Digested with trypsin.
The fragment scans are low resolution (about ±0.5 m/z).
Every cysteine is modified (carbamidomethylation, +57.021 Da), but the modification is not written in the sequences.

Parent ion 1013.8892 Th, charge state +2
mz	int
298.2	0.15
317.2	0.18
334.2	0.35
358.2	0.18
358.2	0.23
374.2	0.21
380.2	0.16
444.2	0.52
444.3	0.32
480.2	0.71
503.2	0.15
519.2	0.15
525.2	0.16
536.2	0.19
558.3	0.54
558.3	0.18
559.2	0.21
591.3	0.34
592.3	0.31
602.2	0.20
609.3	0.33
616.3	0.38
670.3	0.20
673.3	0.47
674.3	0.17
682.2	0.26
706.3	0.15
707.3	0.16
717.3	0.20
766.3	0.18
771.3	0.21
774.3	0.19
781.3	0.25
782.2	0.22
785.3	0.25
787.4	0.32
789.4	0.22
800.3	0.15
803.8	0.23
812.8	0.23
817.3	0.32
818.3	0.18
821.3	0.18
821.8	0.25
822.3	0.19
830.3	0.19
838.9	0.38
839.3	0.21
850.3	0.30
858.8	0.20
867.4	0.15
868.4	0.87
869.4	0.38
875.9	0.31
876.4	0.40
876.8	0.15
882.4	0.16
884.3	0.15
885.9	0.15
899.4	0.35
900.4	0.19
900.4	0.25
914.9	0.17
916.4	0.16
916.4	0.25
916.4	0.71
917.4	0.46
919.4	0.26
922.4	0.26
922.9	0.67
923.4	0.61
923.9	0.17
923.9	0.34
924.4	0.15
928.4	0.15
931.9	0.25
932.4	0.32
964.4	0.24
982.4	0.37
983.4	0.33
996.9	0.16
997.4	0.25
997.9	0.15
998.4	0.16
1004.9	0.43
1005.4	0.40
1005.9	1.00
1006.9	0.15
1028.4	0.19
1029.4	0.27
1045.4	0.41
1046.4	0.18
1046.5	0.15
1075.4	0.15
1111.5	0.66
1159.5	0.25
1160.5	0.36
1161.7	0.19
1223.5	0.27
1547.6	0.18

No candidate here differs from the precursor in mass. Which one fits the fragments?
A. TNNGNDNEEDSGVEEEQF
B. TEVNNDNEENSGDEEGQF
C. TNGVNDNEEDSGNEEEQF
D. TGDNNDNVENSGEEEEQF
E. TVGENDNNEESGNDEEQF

B: TEVNNDNEENSGDEEGQF. Looking at matched b and y ions, we get 3 for A, 14 for B, 0 for C, 3 for D and 2 for E.

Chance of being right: 99%
Explained peaks:
b4: 444.2
y4: 480.2
b5: 558.3
y5: 609.3
b6: 673.3
b6 isotope: 674.3
y6-18: 706.3
y6-17: 707.3
y7: 781.3
b7: 787.4
y8-18: 850.3
y8: 868.4
y8 isotope: 869.4
b8-17: 899.4
b8-17 isotope: 900.4
b8: 916.4
b8 isotope: 917.4
y9-18: 964.4
y9: 982.4
prec-18^2: 1004.9
b9-17: 1028.4
b9: 1045.4
b9 isotope: 1046.4
y10: 1111.5
b10: 1159.5
y11-17: 1223.5
b14: 1547.6